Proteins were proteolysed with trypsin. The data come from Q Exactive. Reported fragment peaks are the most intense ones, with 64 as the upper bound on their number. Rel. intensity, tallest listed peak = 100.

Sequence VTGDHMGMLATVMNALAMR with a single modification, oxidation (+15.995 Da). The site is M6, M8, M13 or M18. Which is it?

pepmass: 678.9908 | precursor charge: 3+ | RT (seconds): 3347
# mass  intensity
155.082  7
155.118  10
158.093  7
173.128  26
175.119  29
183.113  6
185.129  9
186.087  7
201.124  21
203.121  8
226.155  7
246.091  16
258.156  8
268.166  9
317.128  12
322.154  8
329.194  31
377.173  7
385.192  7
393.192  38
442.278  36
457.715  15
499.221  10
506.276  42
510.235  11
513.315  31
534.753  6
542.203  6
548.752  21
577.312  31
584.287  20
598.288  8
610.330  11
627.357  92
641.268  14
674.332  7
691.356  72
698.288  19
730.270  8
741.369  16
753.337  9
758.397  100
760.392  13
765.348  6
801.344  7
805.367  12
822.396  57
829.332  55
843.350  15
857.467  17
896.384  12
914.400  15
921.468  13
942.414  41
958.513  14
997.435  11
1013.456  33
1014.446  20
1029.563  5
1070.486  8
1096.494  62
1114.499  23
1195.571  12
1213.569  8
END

The ion evidence from y3 at 393.192, y4 at 506.276 and y6 at 691.356 matches a modified M18 and not a modification on M13. A fit to y6 at 691.356, y7 at 822.396 and b8 at 829.332 is obtained with M18 and not with M8. M18 accounts for y6 at 691.356, y7 at 822.396 and b8 at 829.332, which M6 cannot do. The modified residue is M18: VTGDHMGMLATVMNALAM[Oxidation]R.

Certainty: 99%
Annotated peaks: y1-NH3 158.09 | a2 173.13 | y1 175.12 | b2-H2O 183.11 | int(LA) 185.13 | int(NA) 186.09 | b2 201.12 | int(MN) 246.09 | y2-CH4SO 258.16 | int(MNA) 317.13 | y2 322.15 | y3-CH4SO 329.19 | y3 393.19 | y4-CH4SO 442.28 | y4 506.28 | b5 510.24 | y5-CH4SO 513.32 | b11-H2O++ 548.75 | y5 577.31 | b12-H2O++ 598.29 | y6-CH4SO 627.36 | b6 641.27 | y6-NH3 674.33 | y6 691.36 | b7 698.29 | y7-CH4SO 758.40 | b15++ 765.35 | y7-NH3 805.37 | y7 822.40 | b8 829.33 | y8-CH4SO 857.47 | y8 921.47 | b9 942.41 | y9-CH4SO 958.51 | b10 1013.46 | b11-H2O 1096.49 | b11 1114.50 | b12-H2O 1195.57 | b12 1213.57